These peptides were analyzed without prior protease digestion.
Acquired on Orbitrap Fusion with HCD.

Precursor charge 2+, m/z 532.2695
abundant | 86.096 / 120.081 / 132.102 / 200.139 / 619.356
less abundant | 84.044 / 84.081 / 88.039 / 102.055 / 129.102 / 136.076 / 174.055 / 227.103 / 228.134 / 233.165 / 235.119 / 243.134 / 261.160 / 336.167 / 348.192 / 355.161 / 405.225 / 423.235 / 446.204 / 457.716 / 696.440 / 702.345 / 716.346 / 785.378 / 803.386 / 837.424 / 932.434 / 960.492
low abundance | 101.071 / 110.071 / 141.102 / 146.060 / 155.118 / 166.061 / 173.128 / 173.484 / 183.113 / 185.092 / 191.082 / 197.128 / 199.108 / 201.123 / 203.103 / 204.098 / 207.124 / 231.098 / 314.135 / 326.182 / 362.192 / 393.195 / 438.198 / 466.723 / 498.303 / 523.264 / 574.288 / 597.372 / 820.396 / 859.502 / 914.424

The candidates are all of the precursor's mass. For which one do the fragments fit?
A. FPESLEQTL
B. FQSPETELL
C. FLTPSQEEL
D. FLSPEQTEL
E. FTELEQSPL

FLSPEQTEL, candidate D.

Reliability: 0.99
Peak labels: 84.044 immonium E-H2O, 86.096 immonium L/I, 101.071 immonium Q, 102.055 immonium E, 120.081 immonium F, 132.102 y1, 233.165 a2, 243.134 y2-H2O, 261.160 b2, 314.135 SPE internal, 348.192 b3, 355.161 PEQ internal, 362.192 y3, 523.264 p-H2O(2+), 574.288 b5, 702.345 b6, 716.346 y6, 785.378 b7-H2O, 803.386 b7, 914.424 b8-H2O, 932.434 b8